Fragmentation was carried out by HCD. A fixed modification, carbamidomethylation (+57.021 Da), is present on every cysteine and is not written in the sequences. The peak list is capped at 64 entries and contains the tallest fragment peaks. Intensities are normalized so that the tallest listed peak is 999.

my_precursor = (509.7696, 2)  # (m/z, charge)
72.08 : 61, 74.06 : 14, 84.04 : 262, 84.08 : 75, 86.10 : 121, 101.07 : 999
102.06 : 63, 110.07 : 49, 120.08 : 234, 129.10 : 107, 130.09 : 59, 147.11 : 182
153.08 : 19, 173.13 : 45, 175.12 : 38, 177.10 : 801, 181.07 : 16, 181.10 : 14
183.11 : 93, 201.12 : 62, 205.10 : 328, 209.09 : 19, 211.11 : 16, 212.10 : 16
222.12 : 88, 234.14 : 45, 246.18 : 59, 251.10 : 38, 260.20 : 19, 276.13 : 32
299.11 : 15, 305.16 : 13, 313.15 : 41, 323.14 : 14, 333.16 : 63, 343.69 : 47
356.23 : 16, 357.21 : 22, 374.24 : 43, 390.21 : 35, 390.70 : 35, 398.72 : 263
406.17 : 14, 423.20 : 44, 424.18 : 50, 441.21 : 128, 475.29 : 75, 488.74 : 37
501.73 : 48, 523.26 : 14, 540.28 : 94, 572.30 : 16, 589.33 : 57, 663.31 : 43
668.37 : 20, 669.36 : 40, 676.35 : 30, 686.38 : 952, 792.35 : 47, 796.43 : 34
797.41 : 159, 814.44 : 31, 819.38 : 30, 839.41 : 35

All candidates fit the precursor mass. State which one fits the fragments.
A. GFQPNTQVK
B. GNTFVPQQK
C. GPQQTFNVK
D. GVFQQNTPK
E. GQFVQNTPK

Candidate A.

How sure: 0.99
Fragment ions: 72.08 -> imm. V | 74.06 -> imm. T | 84.04 -> imm. Q-NH3 | 84.08 -> imm. K-NH3 | 101.07 -> imm. Q | 120.08 -> imm. F | 129.10 -> y1-H2O | 130.09 -> y1-NH3 | 147.11 -> y1 | 177.10 -> a2 | 205.10 -> b2 | 212.10 -> int. PN | 246.18 -> y2 | 276.13 -> int. FQ | 305.16 -> a3 | 313.15 -> int. PNT | 333.16 -> b3 | 343.69 -> y6^2 | 356.23 -> y3-H2O | 357.21 -> y3-NH3 | 374.24 -> y3 | 398.72 -> y7-H2O^2 | 441.21 -> int. QPNT | 475.29 -> y4 | 540.28 -> int. PNTQV | 589.33 -> y5 | 668.37 -> y6-H2O | 669.36 -> y6-NH3 | 686.38 -> y6 | 796.43 -> y7-H2O | 797.41 -> y7-NH3 | 814.44 -> y7